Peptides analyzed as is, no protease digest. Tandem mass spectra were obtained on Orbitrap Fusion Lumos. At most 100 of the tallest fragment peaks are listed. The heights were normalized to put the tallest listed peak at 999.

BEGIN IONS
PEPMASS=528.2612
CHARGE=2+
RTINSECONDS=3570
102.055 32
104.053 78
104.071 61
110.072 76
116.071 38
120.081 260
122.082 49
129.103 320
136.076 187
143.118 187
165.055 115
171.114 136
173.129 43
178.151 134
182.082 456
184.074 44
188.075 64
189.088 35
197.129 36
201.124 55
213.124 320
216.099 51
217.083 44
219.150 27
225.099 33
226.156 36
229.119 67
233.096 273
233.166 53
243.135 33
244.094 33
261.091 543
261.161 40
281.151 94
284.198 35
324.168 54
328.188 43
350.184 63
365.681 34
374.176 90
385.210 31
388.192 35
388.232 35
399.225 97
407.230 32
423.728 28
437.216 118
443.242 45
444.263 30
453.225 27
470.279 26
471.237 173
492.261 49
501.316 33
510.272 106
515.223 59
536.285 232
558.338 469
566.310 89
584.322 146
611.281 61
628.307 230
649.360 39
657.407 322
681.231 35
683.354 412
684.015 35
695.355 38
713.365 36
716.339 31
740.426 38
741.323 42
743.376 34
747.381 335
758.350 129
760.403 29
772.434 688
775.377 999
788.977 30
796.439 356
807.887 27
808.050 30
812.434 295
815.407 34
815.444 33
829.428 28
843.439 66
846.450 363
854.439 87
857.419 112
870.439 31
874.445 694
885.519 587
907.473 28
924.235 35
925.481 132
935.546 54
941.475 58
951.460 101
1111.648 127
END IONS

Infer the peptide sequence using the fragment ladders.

Precursor m/z = 528.2612, charge = 2+, neutral mass = 1054.508 Da.

Stepping through the y ions from the C-terminus, beginning from water plus a proton (19.018):
y1 182.082: +163.064 = Y
y2 281.151: +99.069 = V
y? 812.434: +531.283 = an unread stretch
y? 941.475: +129.041 = E
From: last y ion; to: whole peptide (MH+); difference: 114.04 = N

Beginning at a proton (1.007), read the b ions from the N-terminus:
b2 244.094: +243.087 = possibly D + Q, or E + N, or G + W
b4 515.223: +271.129 = possibly D + R
b5 628.307: +113.084 = L/I
b6 775.377: +147.070 = F
b7 874.445: +99.068 = V
The last b ion falls 163.06 short of MH+ minus water, which corresponds to Y

Combined: NE(271.129 Da)LFVY. These steps give only the mass of each gap. Leu and Ile weigh the same, so both are written L.

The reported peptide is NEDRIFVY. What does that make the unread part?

271.129 Da is DR, whose residues add up to 271.128.
Total: 1054.508 Da calculated, 1054.508 Da from the precursor.

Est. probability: 99%
Identified fragments: imm. E 102.055, imm. F 120.081, imm. Y 136.076, y1 182.082, a2 216.099, b2 244.094, y2 281.151, b6^2+ 388.192, y7^2+ 471.237, b4 515.223, b5-NH3 611.281, b5 628.307, a6 747.381, b6-NH3 758.350, b6 775.377, y6 812.434, a7 846.450, b7-NH3 857.419, b7 874.445, y7 941.475